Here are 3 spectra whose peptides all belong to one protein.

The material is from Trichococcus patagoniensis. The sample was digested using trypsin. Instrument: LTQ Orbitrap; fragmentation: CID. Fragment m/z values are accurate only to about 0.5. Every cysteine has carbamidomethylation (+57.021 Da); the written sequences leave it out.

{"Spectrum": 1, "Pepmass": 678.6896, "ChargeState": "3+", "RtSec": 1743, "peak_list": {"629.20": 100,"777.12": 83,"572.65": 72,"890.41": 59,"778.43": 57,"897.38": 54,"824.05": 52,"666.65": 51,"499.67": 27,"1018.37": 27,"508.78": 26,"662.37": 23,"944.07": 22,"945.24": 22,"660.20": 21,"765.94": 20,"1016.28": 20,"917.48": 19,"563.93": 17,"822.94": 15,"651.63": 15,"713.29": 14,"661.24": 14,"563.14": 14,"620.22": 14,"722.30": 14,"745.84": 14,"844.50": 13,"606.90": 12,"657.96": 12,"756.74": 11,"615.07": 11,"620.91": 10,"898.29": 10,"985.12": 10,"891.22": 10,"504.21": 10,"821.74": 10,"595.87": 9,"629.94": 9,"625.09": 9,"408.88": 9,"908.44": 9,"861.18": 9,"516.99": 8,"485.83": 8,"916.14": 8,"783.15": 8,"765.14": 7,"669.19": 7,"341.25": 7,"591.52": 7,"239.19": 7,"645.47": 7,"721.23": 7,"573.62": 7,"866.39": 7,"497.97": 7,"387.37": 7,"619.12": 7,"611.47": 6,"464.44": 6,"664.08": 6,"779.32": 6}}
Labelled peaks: b6 2+ at 341.25, b9-H2O 2+ at 499.67, y4 at 504.21, b9 2+ at 508.78, b10 2+ at 572.65, y11 2+ at 595.87, b11-H2O 2+ at 620.22, b11 2+ at 629.20, y6 at 662.37, b13-H2O 2+ at 713.29, b13 2+ at 722.30, b14-H2O 2+ at 756.74, b14 2+ at 765.94, y7 at 777.12, b7 at 844.50, y15 2+ at 861.18, y8 at 890.41, y8 13C at 891.22, y16 2+ at 917.48, b9 at 1016.28, y9 at 1018.37
Candidates:
1. TVIRNPYTAQIDASDLEK [confident, 99%]

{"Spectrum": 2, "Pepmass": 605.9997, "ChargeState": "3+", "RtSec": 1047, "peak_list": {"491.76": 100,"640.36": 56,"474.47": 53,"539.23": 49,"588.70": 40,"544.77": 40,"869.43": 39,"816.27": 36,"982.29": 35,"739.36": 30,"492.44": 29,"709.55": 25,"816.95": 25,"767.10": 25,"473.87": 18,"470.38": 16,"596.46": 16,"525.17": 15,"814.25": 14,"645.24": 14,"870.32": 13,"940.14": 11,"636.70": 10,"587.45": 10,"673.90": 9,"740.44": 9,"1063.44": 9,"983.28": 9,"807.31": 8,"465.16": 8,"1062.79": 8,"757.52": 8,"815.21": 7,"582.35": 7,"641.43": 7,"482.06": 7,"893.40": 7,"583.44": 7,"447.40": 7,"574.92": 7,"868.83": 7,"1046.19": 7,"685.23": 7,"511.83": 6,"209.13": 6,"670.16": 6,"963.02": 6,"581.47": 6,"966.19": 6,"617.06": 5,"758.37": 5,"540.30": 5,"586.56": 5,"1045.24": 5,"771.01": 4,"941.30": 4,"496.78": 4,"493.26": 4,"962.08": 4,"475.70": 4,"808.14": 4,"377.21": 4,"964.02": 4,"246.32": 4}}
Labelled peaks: y4 or b9 2+ at 470.38, y9 2+ at 474.47, b10 2+ at 539.23, y15 3+ at 544.77, y11 2+ at 581.47, b11 2+ at 588.70, y6 at 640.36, y6 13C at 641.43, y12 2+ at 645.24, b13 2+ at 673.90, y13 2+ at 709.55, y7 at 739.36, y7 13C at 740.44, y14 2+ at 767.10, b15 2+ at 771.01, y15 2+ at 816.27, b8 at 869.43, b8 13C at 870.32
Candidates:
1. AIVDKQVDAHVGIGHTR [confident, 99%]

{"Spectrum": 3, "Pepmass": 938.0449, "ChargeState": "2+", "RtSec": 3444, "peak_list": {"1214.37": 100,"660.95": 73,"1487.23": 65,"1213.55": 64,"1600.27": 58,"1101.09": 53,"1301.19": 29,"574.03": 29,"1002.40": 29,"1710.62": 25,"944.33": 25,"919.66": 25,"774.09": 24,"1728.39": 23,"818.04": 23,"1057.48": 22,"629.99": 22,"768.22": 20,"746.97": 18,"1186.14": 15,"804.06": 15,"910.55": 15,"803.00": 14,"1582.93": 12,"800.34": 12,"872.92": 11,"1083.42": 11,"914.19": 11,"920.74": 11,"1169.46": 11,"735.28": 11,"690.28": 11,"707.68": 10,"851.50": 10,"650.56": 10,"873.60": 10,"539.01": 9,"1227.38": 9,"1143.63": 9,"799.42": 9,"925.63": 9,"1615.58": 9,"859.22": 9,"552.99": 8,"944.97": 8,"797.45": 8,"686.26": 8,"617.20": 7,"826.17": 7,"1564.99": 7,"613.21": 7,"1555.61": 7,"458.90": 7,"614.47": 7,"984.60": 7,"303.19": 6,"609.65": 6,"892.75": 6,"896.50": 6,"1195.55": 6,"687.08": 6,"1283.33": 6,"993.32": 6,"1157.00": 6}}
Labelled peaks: y5 at 458.90, y6 at 574.03, y13 2+ at 614.47, b6-H2O at 629.99, y7 at 660.95, y8 at 774.09, b8-H2O at 800.34, b8 at 818.04, b9-NH3 at 914.19, y10 at 944.33, b10 at 1002.40, y11 at 1057.48, b11-H2O at 1083.42, b12 at 1214.37, y13 at 1227.38, b13-H2O at 1283.33, b18-H2O at 1710.62
Candidates:
1. AYTAQIAVLAVLSDALGAK [confident, 99%]

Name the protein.
Glutamine--fructose-6-phosphate aminotransferase [isomerizing] (glmS, A0A2T5INW7).

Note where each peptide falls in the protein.
AIVDKQVDAHVGIGHTR (57-73), TVIRNPYTAQIDASDLEK (230-247), AYTAQIAVLAVLSDALGAK (403-421).

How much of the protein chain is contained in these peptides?
The covered part amounts to 54 of 602 residues (9%).